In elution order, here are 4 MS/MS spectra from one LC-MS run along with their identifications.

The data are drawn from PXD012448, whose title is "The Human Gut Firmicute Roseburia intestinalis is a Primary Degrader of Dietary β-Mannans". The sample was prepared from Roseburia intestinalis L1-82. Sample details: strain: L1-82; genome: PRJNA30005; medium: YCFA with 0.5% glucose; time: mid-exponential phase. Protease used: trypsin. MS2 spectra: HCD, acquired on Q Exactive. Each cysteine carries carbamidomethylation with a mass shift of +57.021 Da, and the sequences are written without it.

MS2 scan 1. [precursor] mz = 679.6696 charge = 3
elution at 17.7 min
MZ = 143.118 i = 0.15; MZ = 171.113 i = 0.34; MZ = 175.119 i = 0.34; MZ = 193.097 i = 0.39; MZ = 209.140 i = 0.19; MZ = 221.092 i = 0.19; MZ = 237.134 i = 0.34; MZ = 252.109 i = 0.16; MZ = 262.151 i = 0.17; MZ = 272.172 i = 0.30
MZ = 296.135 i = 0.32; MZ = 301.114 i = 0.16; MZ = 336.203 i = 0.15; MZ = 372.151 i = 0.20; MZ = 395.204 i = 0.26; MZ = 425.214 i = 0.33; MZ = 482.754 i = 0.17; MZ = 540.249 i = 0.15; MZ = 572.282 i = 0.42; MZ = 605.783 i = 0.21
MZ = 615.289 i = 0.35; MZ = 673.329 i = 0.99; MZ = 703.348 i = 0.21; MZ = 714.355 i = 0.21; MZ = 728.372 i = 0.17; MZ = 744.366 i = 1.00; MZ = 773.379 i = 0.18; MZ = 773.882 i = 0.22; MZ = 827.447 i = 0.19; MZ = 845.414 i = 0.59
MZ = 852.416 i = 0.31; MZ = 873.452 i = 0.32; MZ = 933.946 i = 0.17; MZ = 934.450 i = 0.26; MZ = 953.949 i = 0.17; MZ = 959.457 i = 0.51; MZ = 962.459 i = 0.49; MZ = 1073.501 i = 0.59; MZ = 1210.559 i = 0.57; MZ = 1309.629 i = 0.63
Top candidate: IGYGTHVVHNNTATFYSR
Chance of being right: 99%
Theoretical neutral mass: 2035.9864 Da
Mass error: +0.3 ppm
Matched intensity: 85%
Fragment matches:
MZ = 143.118 i = 0.15 id = a2; MZ = 171.113 i = 0.34 id = b2; MZ = 175.119 i = 0.34 id = y1; MZ = 193.097 i = 0.39 id = internal GY-CO; MZ = 209.140 i = 0.19 id = internal HV-CO; MZ = 221.092 i = 0.19 id = internal GY; MZ = 237.134 i = 0.34 id = internal HV; MZ = 252.109 i = 0.16 id = internal HN; MZ = 262.151 i = 0.17 id = y2; MZ = 272.172 i = 0.30 id = ?
MZ = 296.135 i = 0.32 id = internal GTH; MZ = 301.114 i = 0.16 id = ?; MZ = 336.203 i = 0.15 id = internal HVV; MZ = 372.151 i = 0.20 id = ?; MZ = 395.204 i = 0.26 id = internal GTHV; MZ = 425.214 i = 0.33 id = y3; MZ = 482.754 i = 0.17 id = b9^2; MZ = 540.249 i = 0.15 id = ?; MZ = 572.282 i = 0.42 id = y4; MZ = 605.783 i = 0.21 id = y10^2
MZ = 615.289 i = 0.35 id = ?; MZ = 673.329 i = 0.99 id = y5; MZ = 703.348 i = 0.21 id = ?; MZ = 714.355 i = 0.21 id = ?; MZ = 728.372 i = 0.17 id = b7; MZ = 744.366 i = 1.00 id = y6; MZ = 773.379 i = 0.18 id = y13^2; MZ = 773.882 i = 0.22 id = y13^2 M+1; MZ = 827.447 i = 0.19 id = b8; MZ = 845.414 i = 0.59 id = y7
MZ = 852.416 i = 0.31 id = y15^2; MZ = 873.452 i = 0.32 id = ?; MZ = 933.946 i = 0.17 id = y16^2; MZ = 934.450 i = 0.26 id = y16^2 M+1; MZ = 953.949 i = 0.17 id = y17-NH3^2; MZ = 959.457 i = 0.51 id = y8; MZ = 962.459 i = 0.49 id = y17^2; MZ = 1073.501 i = 0.59 id = y9; MZ = 1210.559 i = 0.57 id = y10; MZ = 1309.629 i = 0.63 id = y11

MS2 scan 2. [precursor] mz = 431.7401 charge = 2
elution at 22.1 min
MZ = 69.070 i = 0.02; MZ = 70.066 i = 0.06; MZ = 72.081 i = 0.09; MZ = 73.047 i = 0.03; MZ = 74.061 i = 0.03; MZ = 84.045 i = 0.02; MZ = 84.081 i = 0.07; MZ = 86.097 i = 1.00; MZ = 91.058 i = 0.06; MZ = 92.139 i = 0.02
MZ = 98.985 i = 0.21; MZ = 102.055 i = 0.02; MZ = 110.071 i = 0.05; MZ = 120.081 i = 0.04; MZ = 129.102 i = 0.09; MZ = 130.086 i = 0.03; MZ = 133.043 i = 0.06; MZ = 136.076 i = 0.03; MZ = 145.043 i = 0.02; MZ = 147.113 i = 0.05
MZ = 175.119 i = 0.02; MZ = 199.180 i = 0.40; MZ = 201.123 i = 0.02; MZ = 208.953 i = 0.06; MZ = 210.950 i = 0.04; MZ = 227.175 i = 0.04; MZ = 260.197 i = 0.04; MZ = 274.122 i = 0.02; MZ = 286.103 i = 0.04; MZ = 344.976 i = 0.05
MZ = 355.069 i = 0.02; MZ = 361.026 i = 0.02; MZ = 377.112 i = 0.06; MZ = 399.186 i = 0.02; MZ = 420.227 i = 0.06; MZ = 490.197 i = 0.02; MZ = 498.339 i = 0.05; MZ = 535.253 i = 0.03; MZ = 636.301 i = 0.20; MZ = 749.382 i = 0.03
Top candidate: LITDCLK
Chance of being right: 99%
Theoretical neutral mass: 861.4630 Da
Mass error: +3.1 ppm
Matched intensity: 69%
Protein match: Stage 0 sporulation protein A homolog (cheV, C7G6V9)
Location: 186-192
Taxon: Roseburia intestinalis
Fragment matches:
MZ = 69.070 i = 0.02 id = ?; MZ = 70.066 i = 0.06 id = ?; MZ = 72.081 i = 0.09 id = ?; MZ = 73.047 i = 0.03 id = ?; MZ = 74.061 i = 0.03 id = imm T; MZ = 84.045 i = 0.02 id = ?; MZ = 84.081 i = 0.07 id = imm K-NH3; MZ = 86.097 i = 1.00 id = imm L/I; MZ = 91.058 i = 0.06 id = ?; MZ = 92.139 i = 0.02 id = ?
MZ = 98.985 i = 0.21 id = ?; MZ = 102.055 i = 0.02 id = ?; MZ = 110.071 i = 0.05 id = ?; MZ = 120.081 i = 0.04 id = ?; MZ = 129.102 i = 0.09 id = y1-H2O; MZ = 130.086 i = 0.03 id = y1-NH3; MZ = 133.043 i = 0.06 id = imm C(cam); MZ = 136.076 i = 0.03 id = ?; MZ = 145.043 i = 0.02 id = ?; MZ = 147.113 i = 0.05 id = y1
MZ = 175.119 i = 0.02 id = ?; MZ = 199.180 i = 0.40 id = a2; MZ = 201.123 i = 0.02 id = ?; MZ = 208.953 i = 0.06 id = ?; MZ = 210.950 i = 0.04 id = ?; MZ = 227.175 i = 0.04 id = b2; MZ = 260.197 i = 0.04 id = y2; MZ = 274.122 i = 0.02 id = internal CL; MZ = 286.103 i = 0.04 id = ?; MZ = 344.976 i = 0.05 id = ?
MZ = 355.069 i = 0.02 id = ?; MZ = 361.026 i = 0.02 id = ?; MZ = 377.112 i = 0.06 id = internal TDC; MZ = 399.186 i = 0.02 id = ?; MZ = 420.227 i = 0.06 id = y3; MZ = 490.197 i = 0.02 id = internal ITDC; MZ = 498.339 i = 0.05 id = ?; MZ = 535.253 i = 0.03 id = y4; MZ = 636.301 i = 0.20 id = y5; MZ = 749.382 i = 0.03 id = y6

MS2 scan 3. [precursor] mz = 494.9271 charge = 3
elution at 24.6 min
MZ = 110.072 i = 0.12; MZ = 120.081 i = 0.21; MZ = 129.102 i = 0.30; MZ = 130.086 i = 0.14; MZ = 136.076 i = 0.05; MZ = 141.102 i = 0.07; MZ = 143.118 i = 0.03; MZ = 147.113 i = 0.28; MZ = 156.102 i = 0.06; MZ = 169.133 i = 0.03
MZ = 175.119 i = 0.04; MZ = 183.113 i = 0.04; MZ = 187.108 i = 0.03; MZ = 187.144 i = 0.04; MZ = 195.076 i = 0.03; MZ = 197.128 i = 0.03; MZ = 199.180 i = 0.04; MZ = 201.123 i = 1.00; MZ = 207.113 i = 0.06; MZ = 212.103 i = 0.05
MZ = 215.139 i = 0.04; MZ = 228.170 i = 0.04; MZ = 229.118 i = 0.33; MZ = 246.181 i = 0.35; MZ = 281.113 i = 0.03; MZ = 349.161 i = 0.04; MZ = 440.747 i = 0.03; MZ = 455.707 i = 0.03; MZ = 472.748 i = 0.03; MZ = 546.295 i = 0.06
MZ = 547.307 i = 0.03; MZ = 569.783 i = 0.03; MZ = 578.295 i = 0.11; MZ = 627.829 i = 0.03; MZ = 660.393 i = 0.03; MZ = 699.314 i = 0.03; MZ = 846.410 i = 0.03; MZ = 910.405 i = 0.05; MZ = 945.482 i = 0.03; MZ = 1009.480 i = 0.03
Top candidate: DIVPNHM[Oxidation]ISVDVK
Chance of being right: 99%
Theoretical neutral mass: 1481.7548 Da
Mass error: +3.1 ppm
Matched intensity: 77%
Protein match: Phosphoribosylaminoimidazole-succinocarboxamide synthase (purC, C7GDM8)
Location: 75-87
Taxon: Roseburia intestinalis
Fragment matches:
MZ = 110.072 i = 0.12 id = imm H; MZ = 120.081 i = 0.21 id = ?; MZ = 129.102 i = 0.30 id = y1-H2O; MZ = 130.086 i = 0.14 id = y1-NH3; MZ = 136.076 i = 0.05 id = ?; MZ = 141.102 i = 0.07 id = ?; MZ = 143.118 i = 0.03 id = ?; MZ = 147.113 i = 0.28 id = y1; MZ = 156.102 i = 0.06 id = ?; MZ = 169.133 i = 0.03 id = internal VP-CO
MZ = 175.119 i = 0.04 id = ?; MZ = 183.113 i = 0.04 id = ?; MZ = 187.108 i = 0.03 id = internal SV; MZ = 187.144 i = 0.04 id = ?; MZ = 195.076 i = 0.03 id = ?; MZ = 197.128 i = 0.03 id = internal VP; MZ = 199.180 i = 0.04 id = ?; MZ = 201.123 i = 1.00 id = a2; MZ = 207.113 i = 0.06 id = ?; MZ = 212.103 i = 0.05 id = internal PN
MZ = 215.139 i = 0.04 id = ?; MZ = 228.170 i = 0.04 id = y2-H2O; MZ = 229.118 i = 0.33 id = b2; MZ = 246.181 i = 0.35 id = y2; MZ = 281.113 i = 0.03 id = ?; MZ = 349.161 i = 0.04 id = internal PNH; MZ = 440.747 i = 0.03 id = y8-CH4SO^2; MZ = 455.707 i = 0.03 id = ?; MZ = 472.748 i = 0.03 id = y8^2; MZ = 546.295 i = 0.06 id = y10-CH4SO^2
MZ = 547.307 i = 0.03 id = y5; MZ = 569.783 i = 0.03 id = y10-NH3^2; MZ = 578.295 i = 0.11 id = y10^2; MZ = 627.829 i = 0.03 id = y11^2; MZ = 660.393 i = 0.03 id = y6; MZ = 699.314 i = 0.03 id = ?; MZ = 846.410 i = 0.03 id = ?; MZ = 910.405 i = 0.05 id = ?; MZ = 945.482 i = 0.03 id = ?; MZ = 1009.480 i = 0.03 id = ?

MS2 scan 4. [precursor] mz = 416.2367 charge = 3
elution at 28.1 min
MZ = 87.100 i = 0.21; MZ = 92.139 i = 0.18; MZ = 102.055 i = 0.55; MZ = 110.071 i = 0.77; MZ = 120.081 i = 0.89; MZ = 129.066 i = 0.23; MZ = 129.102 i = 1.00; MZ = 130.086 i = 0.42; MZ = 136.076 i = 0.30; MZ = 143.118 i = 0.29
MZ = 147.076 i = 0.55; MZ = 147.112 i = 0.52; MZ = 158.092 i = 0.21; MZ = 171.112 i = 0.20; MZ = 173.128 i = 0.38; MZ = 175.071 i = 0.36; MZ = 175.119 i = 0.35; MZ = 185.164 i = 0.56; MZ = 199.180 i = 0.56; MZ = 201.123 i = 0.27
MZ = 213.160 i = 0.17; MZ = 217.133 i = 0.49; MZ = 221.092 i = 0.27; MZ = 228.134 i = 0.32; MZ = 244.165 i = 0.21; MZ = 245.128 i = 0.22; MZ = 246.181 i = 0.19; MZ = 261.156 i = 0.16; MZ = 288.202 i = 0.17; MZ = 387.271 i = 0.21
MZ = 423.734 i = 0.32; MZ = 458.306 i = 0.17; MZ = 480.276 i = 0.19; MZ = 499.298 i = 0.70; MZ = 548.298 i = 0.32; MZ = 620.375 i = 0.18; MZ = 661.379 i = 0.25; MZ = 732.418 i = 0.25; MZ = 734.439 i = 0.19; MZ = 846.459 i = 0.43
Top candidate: SSLINALMNRK
Chance of being right: 99%
Theoretical neutral mass: 1245.6863 Da
Mass error: +1.5 ppm
Matched intensity: 33%
Fragment matches:
MZ = 87.100 i = 0.21 id = ?; MZ = 92.139 i = 0.18 id = ?; MZ = 102.055 i = 0.55 id = ?; MZ = 110.071 i = 0.77 id = ?; MZ = 120.081 i = 0.89 id = ?; MZ = 129.066 i = 0.23 id = ?; MZ = 129.102 i = 1.00 id = y1-H2O; MZ = 130.086 i = 0.42 id = y1-NH3; MZ = 136.076 i = 0.30 id = ?; MZ = 143.118 i = 0.29 id = ?
MZ = 147.076 i = 0.55 id = a2; MZ = 147.112 i = 0.52 id = y1; MZ = 158.092 i = 0.21 id = ?; MZ = 171.112 i = 0.20 id = ?; MZ = 173.128 i = 0.38 id = ?; MZ = 175.071 i = 0.36 id = b2; MZ = 175.119 i = 0.35 id = ?; MZ = 185.164 i = 0.56 id = ?; MZ = 199.180 i = 0.56 id = ?; MZ = 201.123 i = 0.27 id = ?
MZ = 213.160 i = 0.17 id = ?; MZ = 217.133 i = 0.49 id = ?; MZ = 221.092 i = 0.27 id = ?; MZ = 228.134 i = 0.32 id = ?; MZ = 244.165 i = 0.21 id = ?; MZ = 245.128 i = 0.22 id = ?; MZ = 246.181 i = 0.19 id = ?; MZ = 261.156 i = 0.16 id = ?; MZ = 288.202 i = 0.17 id = ?; MZ = 387.271 i = 0.21 id = ?
MZ = 423.734 i = 0.32 id = y7^2; MZ = 458.306 i = 0.17 id = ?; MZ = 480.276 i = 0.19 id = y8^2; MZ = 499.298 i = 0.70 id = ?; MZ = 548.298 i = 0.32 id = y4; MZ = 620.375 i = 0.18 id = ?; MZ = 661.379 i = 0.25 id = y5; MZ = 732.418 i = 0.25 id = y6; MZ = 734.439 i = 0.19 id = ?; MZ = 846.459 i = 0.43 id = y7